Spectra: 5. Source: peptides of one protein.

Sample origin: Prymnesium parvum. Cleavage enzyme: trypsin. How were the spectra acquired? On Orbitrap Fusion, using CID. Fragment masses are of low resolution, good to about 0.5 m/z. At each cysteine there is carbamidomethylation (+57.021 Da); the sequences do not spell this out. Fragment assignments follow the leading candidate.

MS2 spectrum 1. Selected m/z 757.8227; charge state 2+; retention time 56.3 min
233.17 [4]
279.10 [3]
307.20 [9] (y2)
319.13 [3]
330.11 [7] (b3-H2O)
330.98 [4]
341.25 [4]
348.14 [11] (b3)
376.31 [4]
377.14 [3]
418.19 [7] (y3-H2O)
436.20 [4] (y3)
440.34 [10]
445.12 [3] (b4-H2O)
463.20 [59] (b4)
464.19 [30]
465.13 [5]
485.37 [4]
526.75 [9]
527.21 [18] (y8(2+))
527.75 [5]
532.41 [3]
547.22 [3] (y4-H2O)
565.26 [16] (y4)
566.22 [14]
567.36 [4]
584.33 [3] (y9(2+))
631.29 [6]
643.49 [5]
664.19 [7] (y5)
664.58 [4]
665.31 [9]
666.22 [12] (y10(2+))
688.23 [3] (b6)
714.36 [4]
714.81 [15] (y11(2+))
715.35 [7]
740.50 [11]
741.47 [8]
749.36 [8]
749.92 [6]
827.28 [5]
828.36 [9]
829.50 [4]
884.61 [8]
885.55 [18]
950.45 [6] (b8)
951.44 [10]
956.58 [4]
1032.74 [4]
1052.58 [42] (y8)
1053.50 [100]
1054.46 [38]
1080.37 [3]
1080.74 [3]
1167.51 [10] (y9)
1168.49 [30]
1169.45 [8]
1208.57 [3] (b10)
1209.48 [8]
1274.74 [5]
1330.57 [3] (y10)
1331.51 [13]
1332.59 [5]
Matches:
  SPYDPQYVEECK (confidence 99%)

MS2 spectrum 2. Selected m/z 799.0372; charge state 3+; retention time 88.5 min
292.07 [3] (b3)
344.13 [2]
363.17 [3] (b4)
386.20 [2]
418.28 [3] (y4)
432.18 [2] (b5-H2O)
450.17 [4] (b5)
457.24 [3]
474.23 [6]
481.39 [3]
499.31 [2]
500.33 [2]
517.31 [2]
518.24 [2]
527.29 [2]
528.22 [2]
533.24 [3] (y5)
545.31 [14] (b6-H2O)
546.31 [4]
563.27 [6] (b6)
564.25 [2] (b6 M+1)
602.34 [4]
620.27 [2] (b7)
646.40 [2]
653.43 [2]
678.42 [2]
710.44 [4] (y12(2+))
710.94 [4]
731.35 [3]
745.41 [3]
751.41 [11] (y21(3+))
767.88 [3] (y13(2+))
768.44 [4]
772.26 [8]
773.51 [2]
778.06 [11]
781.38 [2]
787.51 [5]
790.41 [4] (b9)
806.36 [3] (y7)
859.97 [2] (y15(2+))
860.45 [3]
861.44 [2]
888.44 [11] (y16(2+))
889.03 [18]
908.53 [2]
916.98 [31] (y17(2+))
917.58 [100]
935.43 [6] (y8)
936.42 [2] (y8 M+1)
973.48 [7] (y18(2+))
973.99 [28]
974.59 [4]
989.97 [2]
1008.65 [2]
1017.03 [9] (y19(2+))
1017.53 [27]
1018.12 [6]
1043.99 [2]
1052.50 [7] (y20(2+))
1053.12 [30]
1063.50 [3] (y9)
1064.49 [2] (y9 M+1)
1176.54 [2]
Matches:
  SGM(ox)ASIGGIADDKLQECLDEAAK (confidence 99%)

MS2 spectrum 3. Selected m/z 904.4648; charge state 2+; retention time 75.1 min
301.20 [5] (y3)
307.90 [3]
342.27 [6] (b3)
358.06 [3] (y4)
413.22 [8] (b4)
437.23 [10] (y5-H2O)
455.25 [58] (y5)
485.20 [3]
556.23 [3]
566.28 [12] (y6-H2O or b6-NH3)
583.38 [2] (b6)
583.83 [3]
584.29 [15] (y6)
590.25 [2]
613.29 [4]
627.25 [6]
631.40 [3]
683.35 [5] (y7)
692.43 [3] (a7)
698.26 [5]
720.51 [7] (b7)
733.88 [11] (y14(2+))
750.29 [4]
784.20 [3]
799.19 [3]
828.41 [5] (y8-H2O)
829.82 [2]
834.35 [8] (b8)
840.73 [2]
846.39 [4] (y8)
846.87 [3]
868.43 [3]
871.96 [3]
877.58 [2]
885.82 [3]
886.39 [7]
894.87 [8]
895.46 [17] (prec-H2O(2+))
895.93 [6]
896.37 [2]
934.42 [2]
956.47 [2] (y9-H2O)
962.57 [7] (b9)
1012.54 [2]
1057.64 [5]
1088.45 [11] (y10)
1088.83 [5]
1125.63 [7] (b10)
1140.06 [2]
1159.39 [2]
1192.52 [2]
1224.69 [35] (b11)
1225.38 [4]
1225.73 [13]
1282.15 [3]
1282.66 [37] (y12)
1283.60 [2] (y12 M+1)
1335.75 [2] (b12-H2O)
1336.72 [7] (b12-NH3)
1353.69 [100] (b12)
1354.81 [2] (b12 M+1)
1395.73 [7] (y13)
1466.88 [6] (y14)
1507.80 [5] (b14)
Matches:
  DLIALGHNQYVEPGPGK (confidence 99%)

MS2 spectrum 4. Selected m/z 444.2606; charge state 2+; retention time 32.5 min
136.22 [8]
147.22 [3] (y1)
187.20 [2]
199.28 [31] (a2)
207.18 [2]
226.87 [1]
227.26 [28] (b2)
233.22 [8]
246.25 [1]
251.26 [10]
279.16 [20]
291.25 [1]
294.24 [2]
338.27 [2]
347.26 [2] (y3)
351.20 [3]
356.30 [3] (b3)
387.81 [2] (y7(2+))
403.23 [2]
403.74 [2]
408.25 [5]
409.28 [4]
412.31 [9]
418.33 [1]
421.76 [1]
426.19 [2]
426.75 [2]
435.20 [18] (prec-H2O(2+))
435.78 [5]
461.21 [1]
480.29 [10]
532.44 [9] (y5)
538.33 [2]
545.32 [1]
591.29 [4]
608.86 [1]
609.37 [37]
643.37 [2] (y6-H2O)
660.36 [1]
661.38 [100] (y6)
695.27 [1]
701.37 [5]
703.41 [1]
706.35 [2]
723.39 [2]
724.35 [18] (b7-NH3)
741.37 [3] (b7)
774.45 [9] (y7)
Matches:
  LLENATVK (confidence 99%)

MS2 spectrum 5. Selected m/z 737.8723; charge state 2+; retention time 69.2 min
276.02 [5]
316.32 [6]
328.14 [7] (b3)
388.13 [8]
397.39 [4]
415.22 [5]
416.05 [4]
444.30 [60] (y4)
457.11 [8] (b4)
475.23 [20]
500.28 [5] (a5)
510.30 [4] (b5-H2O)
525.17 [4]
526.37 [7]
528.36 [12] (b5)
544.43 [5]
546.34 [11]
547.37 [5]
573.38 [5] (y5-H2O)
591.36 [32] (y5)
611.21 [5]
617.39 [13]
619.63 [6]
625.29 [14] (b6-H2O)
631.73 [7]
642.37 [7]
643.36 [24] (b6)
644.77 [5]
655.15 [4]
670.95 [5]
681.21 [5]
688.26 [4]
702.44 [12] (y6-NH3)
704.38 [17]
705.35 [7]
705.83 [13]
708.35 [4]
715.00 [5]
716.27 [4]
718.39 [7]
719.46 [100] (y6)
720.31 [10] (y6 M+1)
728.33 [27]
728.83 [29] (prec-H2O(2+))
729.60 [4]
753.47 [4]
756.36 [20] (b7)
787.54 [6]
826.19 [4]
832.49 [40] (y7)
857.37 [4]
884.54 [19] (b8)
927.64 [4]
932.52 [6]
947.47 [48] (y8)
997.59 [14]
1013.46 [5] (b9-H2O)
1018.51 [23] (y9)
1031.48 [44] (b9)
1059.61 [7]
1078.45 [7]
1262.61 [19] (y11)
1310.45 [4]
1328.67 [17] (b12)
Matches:
  VLDEADIQM(ox)PSIK (confidence 99%)

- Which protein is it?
  Malonyl-CoA:ACP transacylase (MAT) domain-containing protein (AB1Y20_014142, A0AB34IFB6).

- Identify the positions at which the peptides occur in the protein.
  SPYDPQYVEECK (110-121), LLENATVK (184-191), SGMASIGGIADDKLQECLDEAAK (294-316), VLDEADIQMPSIK (382-394), DLIALGHNQYVEPGPGK (430-446).

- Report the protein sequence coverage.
  Coverage = 73/468 residues = 16%.